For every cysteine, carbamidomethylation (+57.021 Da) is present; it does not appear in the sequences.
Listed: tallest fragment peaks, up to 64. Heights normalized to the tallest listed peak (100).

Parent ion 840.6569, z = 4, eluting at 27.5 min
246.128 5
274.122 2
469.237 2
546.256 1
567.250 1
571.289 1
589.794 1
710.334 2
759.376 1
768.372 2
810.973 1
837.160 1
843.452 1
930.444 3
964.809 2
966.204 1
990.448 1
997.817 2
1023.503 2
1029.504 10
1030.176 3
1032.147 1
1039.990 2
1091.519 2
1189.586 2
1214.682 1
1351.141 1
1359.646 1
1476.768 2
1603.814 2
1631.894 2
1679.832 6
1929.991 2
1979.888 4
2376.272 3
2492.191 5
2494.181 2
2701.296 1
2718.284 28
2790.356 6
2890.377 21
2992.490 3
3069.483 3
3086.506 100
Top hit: CLPVTAPEN[Deamidated]GKIVSSAMEPDREYHFGQAVR - 0.50
Observed mass: 3358.598 Da
Assigned peaks:
246.128 5 a2
274.122 2 b2
469.237 2 ?
546.256 1 ?
567.250 1 ?
571.289 1 b5
589.794 1 ?
710.334 2 ?
759.376 1 ?
768.372 2 ?
810.973 1 ?
837.160 1 ?
843.452 1 ?
930.444 3 y25^3
964.809 2 ?
966.204 1 ?
990.448 1 y17^2
997.817 2 ?
1023.503 2 ?
1029.504 10 y28^3
1030.176 3 ?
1032.147 1 ?
1039.990 2 y18^2
1091.519 2 ?
1189.586 2 ?
1214.682 1 ?
1351.141 1 y24-17^2
1359.646 1 y24^2
1476.768 2 ?
1603.814 2 ?
1631.894 2 ?
1679.832 6 ?
1929.991 2 ?
1979.888 4 y17
2376.272 3 ?
2492.191 5 y22
2494.181 2 ?
2701.296 1 y24-17
2718.284 28 y24
2790.356 6 ?
2890.377 21 y26
2992.490 3 ?
3069.483 3 y28-17
3086.506 100 y28

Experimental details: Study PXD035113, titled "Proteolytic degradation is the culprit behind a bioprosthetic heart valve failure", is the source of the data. The sample was taken from Homo sapiens. Peptides were generated by digestion with trypsin. Instrument: maXis.